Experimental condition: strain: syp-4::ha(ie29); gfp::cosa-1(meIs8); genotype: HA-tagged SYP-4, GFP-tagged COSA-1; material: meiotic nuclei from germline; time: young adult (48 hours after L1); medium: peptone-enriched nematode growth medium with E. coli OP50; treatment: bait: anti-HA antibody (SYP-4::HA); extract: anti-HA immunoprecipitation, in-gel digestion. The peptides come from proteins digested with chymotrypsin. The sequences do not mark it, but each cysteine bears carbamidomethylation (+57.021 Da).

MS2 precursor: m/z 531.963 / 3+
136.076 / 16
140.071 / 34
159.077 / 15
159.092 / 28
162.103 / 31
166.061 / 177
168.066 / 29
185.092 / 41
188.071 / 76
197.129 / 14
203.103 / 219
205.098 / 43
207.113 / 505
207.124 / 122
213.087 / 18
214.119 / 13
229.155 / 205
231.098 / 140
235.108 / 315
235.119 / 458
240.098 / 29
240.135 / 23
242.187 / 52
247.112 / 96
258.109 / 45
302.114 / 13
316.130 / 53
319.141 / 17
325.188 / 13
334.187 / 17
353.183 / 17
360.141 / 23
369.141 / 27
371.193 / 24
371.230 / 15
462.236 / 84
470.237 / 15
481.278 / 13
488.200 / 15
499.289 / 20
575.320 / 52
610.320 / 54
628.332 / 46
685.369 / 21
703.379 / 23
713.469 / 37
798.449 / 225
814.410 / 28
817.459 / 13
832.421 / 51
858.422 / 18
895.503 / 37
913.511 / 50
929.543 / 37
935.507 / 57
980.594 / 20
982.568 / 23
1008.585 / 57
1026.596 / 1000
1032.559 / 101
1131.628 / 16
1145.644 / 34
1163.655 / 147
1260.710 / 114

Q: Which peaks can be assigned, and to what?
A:
y2 229.16
y6 713.47
y8 929.54
y9 1026.60
y10 1163.66
y11 1260.71
b2 235.11
y9-H2O 1008.59
y10-H2O 1145.64
b11-H2O++ 610.32
a2 207.11
internal-VP 197.13
internal-PH-CO 207.12
internal-PH 235.12
internal-VPH 334.19
internal-PTDR 470.24

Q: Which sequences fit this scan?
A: SFVPHPTDRVTKPL 99%

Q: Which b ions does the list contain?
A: b2.